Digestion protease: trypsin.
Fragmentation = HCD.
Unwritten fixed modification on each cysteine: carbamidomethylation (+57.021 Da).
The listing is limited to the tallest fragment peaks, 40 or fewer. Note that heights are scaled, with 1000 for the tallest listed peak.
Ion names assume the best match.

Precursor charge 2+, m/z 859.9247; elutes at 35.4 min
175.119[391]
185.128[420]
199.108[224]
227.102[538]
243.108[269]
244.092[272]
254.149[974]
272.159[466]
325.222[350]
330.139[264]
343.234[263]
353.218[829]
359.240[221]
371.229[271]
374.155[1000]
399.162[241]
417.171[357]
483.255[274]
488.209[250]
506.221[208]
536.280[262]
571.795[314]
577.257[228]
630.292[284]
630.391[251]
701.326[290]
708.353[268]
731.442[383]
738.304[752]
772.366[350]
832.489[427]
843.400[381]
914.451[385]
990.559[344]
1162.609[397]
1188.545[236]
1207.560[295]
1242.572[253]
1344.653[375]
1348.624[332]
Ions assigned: [(254.149, "b3-H2O"), (353.218, "b4-H2O"), (272.159, "b3"), (185.128, "b2"), (1348.624, "y17"), (701.326, "y10-H2O"), (483.255, "internal PTGGAV"), (371.229, "b4"), (243.108, "internal GGGA"), (343.234, "a4"), (488.209, "y7-H2O"), (577.257, "y8"), (506.221, "y7")]
Peptide call: LASVPTGGAVM[+15.9949]AAASSGGGAA, probability 90%
PTMs: oxidation on M11 | Formula: C70H119N21O27S | Calculated mass: 1717.8305 Da | Mass error: +2.5 ppm | Cleavages seen: 5 of 20 | Species: Stylophora pistillata | Order not fixed by the main ion series: L1-A2, P5-A13, S15-A21